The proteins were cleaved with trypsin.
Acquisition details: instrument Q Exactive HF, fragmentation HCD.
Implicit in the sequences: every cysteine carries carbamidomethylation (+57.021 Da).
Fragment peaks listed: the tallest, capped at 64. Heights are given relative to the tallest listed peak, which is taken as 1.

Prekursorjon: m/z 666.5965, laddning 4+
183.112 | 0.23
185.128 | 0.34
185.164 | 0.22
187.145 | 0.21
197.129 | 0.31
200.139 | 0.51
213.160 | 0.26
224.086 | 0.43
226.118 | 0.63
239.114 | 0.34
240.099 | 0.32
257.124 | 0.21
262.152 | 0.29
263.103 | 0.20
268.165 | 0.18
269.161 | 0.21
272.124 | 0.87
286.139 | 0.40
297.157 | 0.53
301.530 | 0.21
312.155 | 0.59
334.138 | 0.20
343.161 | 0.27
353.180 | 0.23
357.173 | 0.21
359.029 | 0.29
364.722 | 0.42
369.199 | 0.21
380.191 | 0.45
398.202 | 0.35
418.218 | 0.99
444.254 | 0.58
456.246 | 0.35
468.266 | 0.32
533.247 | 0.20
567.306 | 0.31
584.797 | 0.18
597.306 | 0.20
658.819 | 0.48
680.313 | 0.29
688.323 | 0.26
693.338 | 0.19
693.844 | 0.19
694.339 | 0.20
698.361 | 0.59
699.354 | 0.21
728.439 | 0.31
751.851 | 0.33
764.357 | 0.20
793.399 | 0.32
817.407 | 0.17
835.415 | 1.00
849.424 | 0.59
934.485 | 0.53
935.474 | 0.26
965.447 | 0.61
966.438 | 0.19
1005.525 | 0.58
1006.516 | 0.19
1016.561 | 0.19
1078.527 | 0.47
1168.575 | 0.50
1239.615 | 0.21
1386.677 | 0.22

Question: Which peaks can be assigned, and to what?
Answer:
mz,ion
369.199,y3
468.266,y4
597.306,y5
698.361,y6
835.415,y7
418.218,y7²⁺
934.485,y8
1005.525,y9
1168.575,y10
584.797,y10²⁺
1239.615,y11
1386.677,y12
693.844,y12²⁺
849.424,y15²⁺
935.474,y17²⁺
272.124,b3
456.246,b5
817.407,y7-H2O
226.118,int(PAG)
286.139,int(EVG)
297.157,int(PAGA)
312.155,int(PVD)
334.138,int(DFA)
398.202,int(PAGAT)

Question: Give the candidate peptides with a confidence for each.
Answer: GDVIALPAGATPVDFAYAVHTEVGHR
Certainty: 0.99

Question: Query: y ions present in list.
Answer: y3, y4, y5, y6, y7, y8, y9, y10, y11, y12, y15 and y17.

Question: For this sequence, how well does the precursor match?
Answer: By calculation the m/z is 666.5949, which means an error of +2.5 ppm.